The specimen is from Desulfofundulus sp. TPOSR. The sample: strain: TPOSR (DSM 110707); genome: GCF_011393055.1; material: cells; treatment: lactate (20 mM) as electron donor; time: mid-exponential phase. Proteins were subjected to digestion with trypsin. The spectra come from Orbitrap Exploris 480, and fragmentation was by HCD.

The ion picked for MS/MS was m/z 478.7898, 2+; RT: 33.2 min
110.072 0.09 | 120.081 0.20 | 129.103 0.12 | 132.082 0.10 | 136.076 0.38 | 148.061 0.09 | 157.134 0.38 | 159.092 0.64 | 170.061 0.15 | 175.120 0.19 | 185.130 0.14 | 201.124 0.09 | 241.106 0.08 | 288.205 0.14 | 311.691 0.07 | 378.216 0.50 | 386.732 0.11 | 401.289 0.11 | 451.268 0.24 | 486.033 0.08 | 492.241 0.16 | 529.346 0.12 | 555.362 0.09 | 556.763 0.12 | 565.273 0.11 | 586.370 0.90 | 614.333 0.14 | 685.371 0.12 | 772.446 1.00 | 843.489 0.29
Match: LAWGQILR (99%)
Modifications: none | Molecular formula: C45H73N13O10 | Intensity explained: 65% | Cleavages seen: 7 of 7 | Measured neutral mass: 955.565 Da | Residues whose order the peaks leave open: none
Interpreted peaks:
772.45 → y6
586.37 → y5
159.09 → W immonium
378.22 → y6-NH3++
157.13 → a2
843.49 → y7
175.12 → y1
288.21 → y2
185.13 → b2
529.35 → y4
386.73 → y6++
401.29 → y3